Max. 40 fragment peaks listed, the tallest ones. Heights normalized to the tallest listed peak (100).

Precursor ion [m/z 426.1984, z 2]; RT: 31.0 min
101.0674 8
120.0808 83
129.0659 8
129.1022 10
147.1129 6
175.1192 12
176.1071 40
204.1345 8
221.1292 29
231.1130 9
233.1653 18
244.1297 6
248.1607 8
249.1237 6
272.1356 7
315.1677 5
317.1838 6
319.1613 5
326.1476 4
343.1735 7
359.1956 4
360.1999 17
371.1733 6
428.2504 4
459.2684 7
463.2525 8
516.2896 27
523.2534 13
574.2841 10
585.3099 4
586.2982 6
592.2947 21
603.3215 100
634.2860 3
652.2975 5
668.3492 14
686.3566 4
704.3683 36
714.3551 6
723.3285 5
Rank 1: GAAEGFDGK - 0.99
Error: +0.2 ppm; Share of listed intensity explained: 25%; Residues whose order the peaks leave open: G1-A2, G5-F6
Matched peaks: 120.0808 -> immonium F | 129.0659 -> b2+ | 129.1022 -> y1-H2O+ | 147.1129 -> y1+ | 204.1345 -> y2+ | 319.1613 -> y3+ | 523.2534 -> y5+ | 634.2860 -> y6-H2O+ | 652.2975 -> y6+ | 723.3285 -> y7+
Likely also present: FTSGVANR [z=2] - 175.1192 -> y1+ | 249.1237 -> b2+ | 360.1999 -> y3+ | 459.2684 -> y4+ | 516.2896 -> y5+ | 603.3215 -> y6+ | 704.3683 -> y7+

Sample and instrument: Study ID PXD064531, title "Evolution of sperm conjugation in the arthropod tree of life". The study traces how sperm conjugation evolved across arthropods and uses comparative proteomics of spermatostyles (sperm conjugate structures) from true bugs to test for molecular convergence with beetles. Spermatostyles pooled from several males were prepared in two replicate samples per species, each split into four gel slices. Conditions of this sample: organism: Cuerna striata; material: spermatostyles (pooled from several males); extract: SDS-PAGE gel slice, in-gel tryptic digest; fraction: gel slice 2. Proteins were digested with trypsin. The mass spectrometer was Orbitrap Fusion Lumos.